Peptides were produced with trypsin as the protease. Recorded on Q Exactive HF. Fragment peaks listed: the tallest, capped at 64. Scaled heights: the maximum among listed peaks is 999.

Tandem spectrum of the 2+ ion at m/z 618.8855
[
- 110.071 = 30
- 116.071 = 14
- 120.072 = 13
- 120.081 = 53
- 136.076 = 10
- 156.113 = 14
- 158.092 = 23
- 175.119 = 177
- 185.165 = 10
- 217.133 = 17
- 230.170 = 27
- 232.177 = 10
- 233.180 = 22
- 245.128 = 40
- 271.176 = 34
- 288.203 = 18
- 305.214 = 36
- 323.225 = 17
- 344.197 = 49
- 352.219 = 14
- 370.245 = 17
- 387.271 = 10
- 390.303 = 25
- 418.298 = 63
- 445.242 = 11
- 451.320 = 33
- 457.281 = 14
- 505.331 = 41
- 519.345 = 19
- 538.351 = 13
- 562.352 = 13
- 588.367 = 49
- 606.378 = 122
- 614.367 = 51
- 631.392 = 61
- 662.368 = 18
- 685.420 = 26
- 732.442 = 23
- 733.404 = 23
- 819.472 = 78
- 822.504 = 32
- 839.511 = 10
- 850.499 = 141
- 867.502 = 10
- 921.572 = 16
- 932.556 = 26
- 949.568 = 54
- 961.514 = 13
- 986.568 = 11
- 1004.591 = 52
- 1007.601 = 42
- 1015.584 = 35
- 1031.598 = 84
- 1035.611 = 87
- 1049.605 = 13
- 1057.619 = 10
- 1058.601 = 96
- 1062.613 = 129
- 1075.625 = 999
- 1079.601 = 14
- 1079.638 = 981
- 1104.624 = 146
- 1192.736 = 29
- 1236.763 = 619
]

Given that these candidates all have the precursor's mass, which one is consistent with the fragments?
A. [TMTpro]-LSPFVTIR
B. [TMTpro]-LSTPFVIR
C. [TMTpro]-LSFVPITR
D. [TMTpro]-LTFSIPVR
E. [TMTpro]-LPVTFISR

Answer: B
Looking at matched b and y ions, we get 7 for A, 11 for B, 5 for C, 4 for D and 3 for E.

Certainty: high
Labelled peaks: imm F 120.081 | y1-NH3 158.092 | y1 175.119 | y2-NH3 271.176 | y2 288.203 | intact tag 305.214 | int PFV 344.197 | y3-NH3 370.245 | y3 387.271 | a1 390.303 | b1 418.298 | int TPFV 445.242 | int PFVI 457.281 | b2 505.331 | b3-H2O 588.367 | b3 606.378 | y5-NH3 614.367 | y5 631.392 | b4-H2O 685.420 | y6 732.442 | y7 819.472 | a5 822.504 | b5 850.499 | a6 921.572 | b6 949.568 | prec 1236.763